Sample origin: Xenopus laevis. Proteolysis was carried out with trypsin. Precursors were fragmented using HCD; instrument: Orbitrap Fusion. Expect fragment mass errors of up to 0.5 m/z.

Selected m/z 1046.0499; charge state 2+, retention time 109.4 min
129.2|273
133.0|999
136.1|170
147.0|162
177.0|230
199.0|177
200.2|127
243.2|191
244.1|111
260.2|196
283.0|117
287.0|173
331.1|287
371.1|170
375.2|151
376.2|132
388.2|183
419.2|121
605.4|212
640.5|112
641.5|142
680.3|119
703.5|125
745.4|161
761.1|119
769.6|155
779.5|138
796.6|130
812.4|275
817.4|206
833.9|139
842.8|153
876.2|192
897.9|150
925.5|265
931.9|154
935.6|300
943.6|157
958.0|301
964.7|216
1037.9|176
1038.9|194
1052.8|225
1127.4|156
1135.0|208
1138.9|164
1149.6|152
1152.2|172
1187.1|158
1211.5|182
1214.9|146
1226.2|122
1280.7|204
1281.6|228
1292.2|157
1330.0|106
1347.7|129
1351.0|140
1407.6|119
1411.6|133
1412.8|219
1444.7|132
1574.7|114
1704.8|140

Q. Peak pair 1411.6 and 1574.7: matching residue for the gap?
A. With a residue mass of 163.1, tyrosine (Y) matches the gap of 163.1.

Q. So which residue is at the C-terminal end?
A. Lysine, K.

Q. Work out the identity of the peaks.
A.
129.2: y1-H2O
136.1: immonium Y
147.0: y1
199.0: a2
243.2: y2-NH3
260.2: y2
371.1: b4
388.2: y3
605.4: b12++
680.3: y5
761.1: y13++
935.6: y8-H2O
1280.7: b13
1411.6: b14
1574.7: b15

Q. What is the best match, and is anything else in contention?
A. [+42.0106]-ALSGAEGLRQLAAMYEQLK
Posterior probability: 0.99